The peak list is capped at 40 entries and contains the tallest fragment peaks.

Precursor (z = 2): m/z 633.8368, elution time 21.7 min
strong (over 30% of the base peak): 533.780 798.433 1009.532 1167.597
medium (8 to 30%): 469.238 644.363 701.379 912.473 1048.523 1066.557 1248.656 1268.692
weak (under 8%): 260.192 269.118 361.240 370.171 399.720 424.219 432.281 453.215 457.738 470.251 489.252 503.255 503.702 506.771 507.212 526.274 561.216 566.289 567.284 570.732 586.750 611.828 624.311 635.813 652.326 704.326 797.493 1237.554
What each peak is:
| m/z | ion |
|---|---|
| 260.19 | y2 |
| 361.24 | y3 |
| 370.17 | internal TGPN |
| 399.72 | y8²⁺ |
| 432.28 | y4 |
| 469.24 | b5 |
| 533.78 | y11²⁺ |
| 566.29 | b6 |
| 644.36 | y6 |
| 701.38 | y7 |
| 798.43 | y8 |
| 912.47 | y9 |
| 1009.53 | y10 |
| 1048.52 | y11-H2O |
| 1066.56 | y11 |
| 1167.60 | y12 |
Peptide: VTGPNPGPDATLK 99%
Elemental formula: C55H91N15O19
Precursor mass error: -2.0 ppm
Explained intensity: 71%
Cleavages seen: 10 of 12
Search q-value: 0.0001
Protein's organism: Caulobacter vibrioides
Observed mass: 1265.659 Da
Stretches of unproven order: P8-D9, L12-K13

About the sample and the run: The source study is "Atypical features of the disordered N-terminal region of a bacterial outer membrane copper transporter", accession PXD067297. This sample is of Caulobacter vibrioides NA1000 origin. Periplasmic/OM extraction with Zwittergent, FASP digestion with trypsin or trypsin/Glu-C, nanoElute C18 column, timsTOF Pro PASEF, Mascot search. Recorded for this sample: strain: NA1000; medium: PYE. Protein digestion was performed with trypsin. MS used: timsTOF Pro.